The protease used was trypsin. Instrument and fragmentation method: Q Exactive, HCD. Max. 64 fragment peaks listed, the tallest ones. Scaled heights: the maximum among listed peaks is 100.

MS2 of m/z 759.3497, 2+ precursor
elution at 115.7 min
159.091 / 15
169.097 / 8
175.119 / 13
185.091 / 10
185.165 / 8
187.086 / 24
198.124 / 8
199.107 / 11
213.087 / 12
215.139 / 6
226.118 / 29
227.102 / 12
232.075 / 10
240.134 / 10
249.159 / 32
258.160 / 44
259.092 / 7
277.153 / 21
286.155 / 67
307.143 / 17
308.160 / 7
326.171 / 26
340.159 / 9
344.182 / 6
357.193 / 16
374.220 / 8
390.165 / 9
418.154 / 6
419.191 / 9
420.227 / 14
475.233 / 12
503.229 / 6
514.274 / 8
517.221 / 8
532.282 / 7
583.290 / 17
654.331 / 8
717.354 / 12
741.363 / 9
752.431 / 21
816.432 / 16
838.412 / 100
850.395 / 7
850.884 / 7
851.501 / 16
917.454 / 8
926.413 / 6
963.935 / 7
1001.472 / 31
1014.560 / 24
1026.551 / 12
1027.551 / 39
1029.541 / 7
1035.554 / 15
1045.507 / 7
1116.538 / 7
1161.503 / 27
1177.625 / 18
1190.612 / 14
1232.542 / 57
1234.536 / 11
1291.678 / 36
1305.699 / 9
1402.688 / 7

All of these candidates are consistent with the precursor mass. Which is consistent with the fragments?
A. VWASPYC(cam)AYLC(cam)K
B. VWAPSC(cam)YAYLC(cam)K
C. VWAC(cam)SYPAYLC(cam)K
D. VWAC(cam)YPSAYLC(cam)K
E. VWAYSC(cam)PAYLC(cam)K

(D)
Matched b and y ions stand at 8 for A, 8 for B, 10 for C, 12 for D and 8 for E.

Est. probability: 99%
Peak labels:
* 838.41 = y7+
* 286.16 = b2+
* 1232.54 = y10+
* 258.16 = a2+
* 249.16 = int. YL-CO
* 1001.47 = y8+
* 1161.50 = y9+
* 277.15 = int. YL
* 307.14 = y2+
* 583.29 = y4+
* 357.19 = b3+
* 159.09 = imm. W
* 420.23 = y3+
* 232.08 = int. AC(cam)
* 185.09 = int. PS
* 741.36 = y6+
* 419.19 = int. YPSA
* 517.22 = b4+
* 654.33 = y5+
* 418.15 = int. WAC(cam)